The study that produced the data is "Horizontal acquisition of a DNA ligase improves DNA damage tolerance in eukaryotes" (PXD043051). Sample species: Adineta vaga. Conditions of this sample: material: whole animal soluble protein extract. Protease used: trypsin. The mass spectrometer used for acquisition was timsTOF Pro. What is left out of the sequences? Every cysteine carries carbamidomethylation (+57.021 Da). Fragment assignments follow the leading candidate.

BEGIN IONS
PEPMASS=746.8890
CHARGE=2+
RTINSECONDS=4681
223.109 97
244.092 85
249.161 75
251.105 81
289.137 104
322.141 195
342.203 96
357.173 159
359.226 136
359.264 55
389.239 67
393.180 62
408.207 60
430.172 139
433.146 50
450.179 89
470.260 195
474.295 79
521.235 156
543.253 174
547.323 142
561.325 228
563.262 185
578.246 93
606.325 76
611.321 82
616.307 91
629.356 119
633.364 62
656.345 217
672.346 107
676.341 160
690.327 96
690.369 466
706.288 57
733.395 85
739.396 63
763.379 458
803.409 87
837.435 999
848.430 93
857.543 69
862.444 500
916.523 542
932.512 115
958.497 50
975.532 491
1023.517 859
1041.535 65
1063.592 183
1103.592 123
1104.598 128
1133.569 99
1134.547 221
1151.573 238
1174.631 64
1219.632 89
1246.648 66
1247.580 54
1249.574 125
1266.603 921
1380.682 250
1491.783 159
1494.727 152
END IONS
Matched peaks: y3 +VIK at 359.264; y4 +D at 474.295; y5 +S at 561.325; y6 +E at 690.369; y7 +F at 837.435; y8 +W at 1023.517; y9 +Q at 1151.573; y10 +D at 1266.603; b3 +ILD at 342.203; b4 +Q at 470.260; b5 +W at 656.345; b6 +F at 803.409; y9-H2O at 1133.569; y9-NH3 at 1134.547; y10-NH3 at 1249.574; int DQ at 244.092; int DQW at 430.172; int LDQW at 543.253
Peptide: ILDQWFESDVIK
Confidence: confident
PTMs: none
Formula: C70H105N15O21
Precursor mass error: +1.7 ppm
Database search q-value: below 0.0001